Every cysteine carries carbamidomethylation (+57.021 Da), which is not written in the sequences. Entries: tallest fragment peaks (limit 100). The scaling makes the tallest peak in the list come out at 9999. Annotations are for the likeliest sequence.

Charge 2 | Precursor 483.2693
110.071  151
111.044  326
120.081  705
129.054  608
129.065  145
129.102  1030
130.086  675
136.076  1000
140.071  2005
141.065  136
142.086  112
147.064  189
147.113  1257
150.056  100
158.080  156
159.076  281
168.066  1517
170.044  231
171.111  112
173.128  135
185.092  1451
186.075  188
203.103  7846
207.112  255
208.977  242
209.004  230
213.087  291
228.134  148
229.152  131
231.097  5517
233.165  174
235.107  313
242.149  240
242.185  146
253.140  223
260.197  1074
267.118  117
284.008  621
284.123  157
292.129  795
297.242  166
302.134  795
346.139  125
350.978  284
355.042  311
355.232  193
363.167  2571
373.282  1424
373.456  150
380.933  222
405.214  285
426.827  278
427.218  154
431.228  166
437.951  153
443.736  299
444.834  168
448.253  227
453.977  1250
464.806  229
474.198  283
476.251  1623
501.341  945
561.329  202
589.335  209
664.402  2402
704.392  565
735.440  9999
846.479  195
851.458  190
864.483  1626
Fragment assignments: 147.11 is y1, 260.20 is y2, 373.28 is y3, 501.34 is y4, 664.40 is y5, 735.44 is y6, 864.48 is y7, 231.10 is b2, 302.13 is b3, 129.10 is y1-18, 130.09 is y1-17, 242.19 is y2-18, 846.48 is y7-18, 213.09 is b2-18, 284.12 is b3-18, 203.10 is a2, 207.11 is internal-AY-28, 235.11 is internal-AY, 242.15 is internal-QL, 292.13 is internal-YQ, 355.23 is internal-QLL, 363.17 is internal-AYQ, 405.21 is internal-YQL, 476.25 is internal-AYQL, 136.08 is immonium Y
Likeliest peptide: TEAYQLLK
Reliability: high
PTMs: none | Monoisotopic mass: 964.5229 Da | Precursor mass error: +1.1 ppm | Backbone bonds with an ion: 7 of 7 | Residues the ladder does not order: none

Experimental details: The sample material stems from Homo sapiens. Dissociation method: HCD.